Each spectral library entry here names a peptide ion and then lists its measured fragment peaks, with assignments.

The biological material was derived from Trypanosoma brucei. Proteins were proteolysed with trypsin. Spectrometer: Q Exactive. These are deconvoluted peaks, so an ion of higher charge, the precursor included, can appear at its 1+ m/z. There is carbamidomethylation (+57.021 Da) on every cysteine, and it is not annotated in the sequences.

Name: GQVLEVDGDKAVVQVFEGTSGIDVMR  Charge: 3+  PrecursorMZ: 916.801
101.072	14	Imm-Q
120.081	25	Imm-F
129.103	23	?
130.065	15	?
136.076	23	?
147.113	18	?
159.092	26	?
169.061	13	b2-NH3
175.119	31	y1
185.129	11	?
186.088	58	b2
199.181	35	?
214.083	14	?
227.176	32	?
228.135	21	internal QV
285.156	39	b3
298.212	41	?
306.160	8	y2
325.187	8	?
353.182	12	?
357.249	34	?
405.229	23	y3
411.298	18	?
520.257	14	y4
527.281	10	b5
566.268	10	?
586.288	10	?
626.350	9	b6
685.354	11	?
690.362	35	y6
777.396	33	y7
850.420	10	?
878.443	26	y8
908.438	36	?
913.463	8	?
935.462	100	y9
979.472	48	?
997.542	13	?
1010.960	18	?
1054.629	39	?
1064.506	46	y10
1078.539	11	?
1093.530	8	?
1097.558	13	?
1112.566	11	b11
1179.578	10	?
1182.657	9	?
1194.525	11	?
1211.589	89	?
1213.583	9	?
1310.663	34	?
1365.636	10	?
1420.699	10	y13-H2O
1438.730	9	?
1832.915	15	?
1834.847	14	?
1949.864	28	?
2002.913	13	?
2021.894	28	?
2133.982	31	?
2164.052	12	?
2204.026	15	?
2318.128	31	?
2639.250	17	?
Confidence: very strong, 99%